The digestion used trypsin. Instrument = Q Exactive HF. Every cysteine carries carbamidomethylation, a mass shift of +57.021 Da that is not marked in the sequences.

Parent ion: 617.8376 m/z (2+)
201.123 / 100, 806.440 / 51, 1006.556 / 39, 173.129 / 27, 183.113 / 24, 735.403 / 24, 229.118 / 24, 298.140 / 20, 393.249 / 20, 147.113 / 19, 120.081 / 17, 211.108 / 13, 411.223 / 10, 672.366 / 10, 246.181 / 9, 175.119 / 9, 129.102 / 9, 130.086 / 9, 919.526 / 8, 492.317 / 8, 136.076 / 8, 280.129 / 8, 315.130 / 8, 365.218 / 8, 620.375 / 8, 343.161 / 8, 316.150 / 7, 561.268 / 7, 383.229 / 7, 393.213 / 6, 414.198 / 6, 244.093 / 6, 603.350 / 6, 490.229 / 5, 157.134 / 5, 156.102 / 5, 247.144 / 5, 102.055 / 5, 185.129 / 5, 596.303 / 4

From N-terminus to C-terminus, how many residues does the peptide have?
11 residues long.

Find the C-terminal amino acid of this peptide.
K = lysine.

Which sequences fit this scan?
EVSLADQVFVK
How sure: 99%

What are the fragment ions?
a1	102.055
immonium F	120.081
y1-H2O	129.102
y1-NH3	130.086
y1	147.113
int LA-CO	157.134
int LA	185.129
a2	201.123
b2-H2O	211.108
b2	229.118
int DQ	244.093
y2	246.181
int VF	247.144
b3-H2O	298.140
int ADQ	315.130
b3	316.150
int DQV	343.161
y3	393.249
b4-H2O	411.223
int ADQV	414.198
int DQVF	490.229
y4	492.317
y5-NH3	603.350
y5	620.375
y6	735.403
y7	806.440
y8	919.526
y9	1006.556

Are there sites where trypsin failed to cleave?
The peptide contains none.